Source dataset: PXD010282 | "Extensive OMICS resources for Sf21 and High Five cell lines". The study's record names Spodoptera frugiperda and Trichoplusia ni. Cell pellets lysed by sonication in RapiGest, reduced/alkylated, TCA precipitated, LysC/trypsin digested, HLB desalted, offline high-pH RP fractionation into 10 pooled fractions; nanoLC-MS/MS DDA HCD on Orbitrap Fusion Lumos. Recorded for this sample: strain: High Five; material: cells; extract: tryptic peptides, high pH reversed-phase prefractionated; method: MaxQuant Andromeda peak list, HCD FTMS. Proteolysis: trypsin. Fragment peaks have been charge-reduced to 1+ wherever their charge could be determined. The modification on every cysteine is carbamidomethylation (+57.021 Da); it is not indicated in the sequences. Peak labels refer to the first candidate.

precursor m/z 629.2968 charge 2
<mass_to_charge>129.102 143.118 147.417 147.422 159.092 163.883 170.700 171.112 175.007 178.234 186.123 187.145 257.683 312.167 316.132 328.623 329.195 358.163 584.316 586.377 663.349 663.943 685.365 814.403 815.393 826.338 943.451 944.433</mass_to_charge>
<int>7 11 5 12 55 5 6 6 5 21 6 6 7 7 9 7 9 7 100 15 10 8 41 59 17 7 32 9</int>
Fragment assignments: y3 +PGR at 329.195 | y6 +PSA at 584.316 | y7 +T at 685.365 | y8 +E at 814.403 | y9 +E at 943.451 | y3-NH3 at 312.167 | internal WE at 316.132 | imm(W) at 159.092
Proposed peptide: GAWEETPSAPGR (confidence 0.90)
Mods: none | Formula: C54H80N16O19 | Theoretical neutral mass: 1256.5786 Da | Share of listed intensity explained: 64% | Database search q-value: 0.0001 | Observed mass: 1256.579 Da | Order taken from the database: G1-W3, P7-A9, P10-R12